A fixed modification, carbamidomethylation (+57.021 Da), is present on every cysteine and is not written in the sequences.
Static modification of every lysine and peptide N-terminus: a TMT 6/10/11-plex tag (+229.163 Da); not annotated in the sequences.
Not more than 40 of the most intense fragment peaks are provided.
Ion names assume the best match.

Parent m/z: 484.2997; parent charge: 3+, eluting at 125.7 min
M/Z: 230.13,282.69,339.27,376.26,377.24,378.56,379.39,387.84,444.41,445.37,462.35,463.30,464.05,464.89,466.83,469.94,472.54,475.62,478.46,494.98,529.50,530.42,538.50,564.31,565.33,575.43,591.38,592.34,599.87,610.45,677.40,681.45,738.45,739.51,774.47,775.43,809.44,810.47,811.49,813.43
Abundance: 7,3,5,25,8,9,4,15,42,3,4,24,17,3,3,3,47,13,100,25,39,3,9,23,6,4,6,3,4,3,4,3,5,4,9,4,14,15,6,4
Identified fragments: 376.26 = y1 | 463.30 = y2 | 564.31 = y3 | 282.69 = y3^2 | 677.40 = y4 | 339.27 = y4^2 | 774.47 = b6 | 387.84 = b6^2 | 444.41 = b7^2 | 494.98 = b8^2 | 538.50 = b9^2 | 529.50 = b9-H2O^2 | 478.46 = precursor-H2O^3 | 377.24 = y1 M+1 | 565.33 = y3 M+1 | 775.43 = b6 M+1
Proposed peptides:
#1 ASVSTVLTSK 0.99
Modified residues: only the fixed ones
Error: -2.5 ppm
Bond coverage: 4 of 9
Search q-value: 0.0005
Order not shown by the fragments: A1-V6

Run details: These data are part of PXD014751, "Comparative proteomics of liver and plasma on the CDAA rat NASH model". Source species: Rattus norvegicus. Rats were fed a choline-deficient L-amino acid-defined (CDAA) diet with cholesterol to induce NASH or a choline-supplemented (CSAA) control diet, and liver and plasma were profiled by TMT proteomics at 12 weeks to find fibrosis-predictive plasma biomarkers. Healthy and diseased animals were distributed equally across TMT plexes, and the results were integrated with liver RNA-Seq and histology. Conditions of this sample: strain: Han Wistar (RjHan:WI); time: 12 weeks on diet; diet: CDAA and CSAA animals mixed in one TMT plex. The digesting enzyme was trypsin. The measurements used Orbitrap Fusion Lumos as the mass spectrometer and CID for fragmentation. Fragments were measured at unit resolution, so match them within 0.5 m/z.